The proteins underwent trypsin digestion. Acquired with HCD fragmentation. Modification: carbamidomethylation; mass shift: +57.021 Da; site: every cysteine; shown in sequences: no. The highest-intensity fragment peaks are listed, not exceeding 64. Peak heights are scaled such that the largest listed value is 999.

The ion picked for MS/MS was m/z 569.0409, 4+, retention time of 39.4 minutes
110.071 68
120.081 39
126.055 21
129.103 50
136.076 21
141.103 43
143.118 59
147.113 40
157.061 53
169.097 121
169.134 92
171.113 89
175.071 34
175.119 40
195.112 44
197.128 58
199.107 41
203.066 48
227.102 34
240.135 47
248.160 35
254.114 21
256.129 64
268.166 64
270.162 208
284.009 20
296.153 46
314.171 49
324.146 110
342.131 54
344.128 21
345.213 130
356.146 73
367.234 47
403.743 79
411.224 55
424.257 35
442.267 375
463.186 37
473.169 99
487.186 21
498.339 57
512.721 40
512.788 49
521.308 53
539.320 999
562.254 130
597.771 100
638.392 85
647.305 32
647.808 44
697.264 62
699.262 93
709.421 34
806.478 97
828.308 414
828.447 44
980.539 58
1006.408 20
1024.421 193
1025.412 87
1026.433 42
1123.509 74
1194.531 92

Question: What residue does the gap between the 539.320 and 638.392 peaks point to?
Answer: The step is 99.072; valine (V) has residue mass 99.068 and matches it.

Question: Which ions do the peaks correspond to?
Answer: 129.103 is y1-H2O | 141.103 is internal PA-CO | 143.118 is internal VA-CO | 147.113 is y1 | 157.061 is internal SS-H2O | 169.097 is internal PA | 169.134 is internal PV-CO | 171.113 is internal VA | 175.071 is internal SS | 195.112 is internal PP | 197.128 is internal PV | 199.107 is internal PT | 227.102 is internal EP | 248.160 is y2 | 256.129 is internal SPA | 268.166 is internal PAV | 270.162 is y5^2+ | 342.131 is internal PDE | 344.128 is b3 | 345.213 is y3 | 356.146 is internal EPE | 367.234 is internal PVVA | 403.743 is y8^2+ | 424.257 is y4-H2O | 442.267 is y4 | 473.169 is b4 | 521.308 is y5-H2O | 539.320 is y5 | 638.392 is y6 | 697.264 is internal PDEPEE | 699.262 is b6 | 709.421 is y7 | 806.478 is y8 | 828.308 is b7 | 980.539 is y10 | 1006.408 is b9-H2O | 1024.421 is b9 | 1123.509 is b10 | 1194.531 is b11

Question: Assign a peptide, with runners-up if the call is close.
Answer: MPDEPEEPVVAVSSPAVPPPTK, 98%

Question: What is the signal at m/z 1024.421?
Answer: The peak at m/z 1024.421 is assigned to b9, which represents the first 9 residues (MPDEPEEPV), charge 1+.

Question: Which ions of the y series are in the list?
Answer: y1, y2, y3, y4, y5, y6, y7, y8 and y10.

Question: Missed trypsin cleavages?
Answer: None.

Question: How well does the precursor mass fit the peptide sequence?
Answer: The expected m/z is 569.0397, making the error +2.1 ppm.